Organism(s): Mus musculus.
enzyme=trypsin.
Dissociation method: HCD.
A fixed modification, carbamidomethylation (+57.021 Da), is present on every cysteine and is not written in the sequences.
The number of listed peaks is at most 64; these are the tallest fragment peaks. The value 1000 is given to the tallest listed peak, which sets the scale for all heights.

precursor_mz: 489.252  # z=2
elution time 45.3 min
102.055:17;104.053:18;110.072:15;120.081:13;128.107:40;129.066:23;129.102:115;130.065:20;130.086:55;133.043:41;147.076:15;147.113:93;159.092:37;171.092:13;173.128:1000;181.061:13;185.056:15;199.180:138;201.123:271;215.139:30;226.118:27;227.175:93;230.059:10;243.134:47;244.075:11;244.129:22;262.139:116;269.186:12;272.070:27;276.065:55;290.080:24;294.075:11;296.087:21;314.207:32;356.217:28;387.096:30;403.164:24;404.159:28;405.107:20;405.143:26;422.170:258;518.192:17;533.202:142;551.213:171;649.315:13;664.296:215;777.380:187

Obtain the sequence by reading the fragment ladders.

For precursor m/z 489.252 and charge 2+: neutral mass 976.489 Da.

Stepping through the y ions from the C-terminus, beginning from water plus a proton (19.018):
y1 147.113: +128.095 = K
y2 262.139: +115.026 = D
y3 422.170: +160.031 = C(+57.02)
y4 551.213: +129.043 = E
y5 664.296: +113.083 = L/I
y6 777.380: +113.084 = L/I
Taking the last y ion from MH+ leaves 200.12 = a gap consistent with L/I + S, or T + V

b series, N-terminal end first, starting from the mass of a proton (1.007):
b2 201.123: +200.116 = a gap consistent with L/I + S, or T + V
b3 314.207: +113.084 = L/I

The steps fix (200.116 Da)LLECDK, where a mass stands for residues that they leave open. Any L could be I.

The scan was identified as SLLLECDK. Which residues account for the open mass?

The gap of 200.116 is SL, calculated 200.116.
The whole peptide comes to 976.490 Da, against 976.489 measured.

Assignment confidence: firm
Explained peaks: {"173.128": "a2", "201.123": "b2", "422.170": "y3", "664.296": "y5", "777.380": "y6", "551.213": "y4", "533.202": "y4-H2O", "199.180": "int(LL-CO)", "262.139": "y2", "129.102": "y1-H2O", "227.175": "int(LL)", "147.113": "y1", "276.065": "int(CD)", "130.086": "y1-NH3", "243.134": "int(LE)", "133.043": "immonium C(cam)", "314.207": "b3", "215.139": "int(LE-CO)", "387.096": "int(ECD-H2O)", "356.217": "int(LLE)", "404.159": "y3-H2O", "272.070": "int(EC-H2O)", "405.143": "y3-NH3", "290.080": "int(EC)", "403.164": "int(LEC)", "244.129": "y2-H2O", "405.107": "int(ECD)", "102.055": "immonium E", "518.192": "int(LECD)"}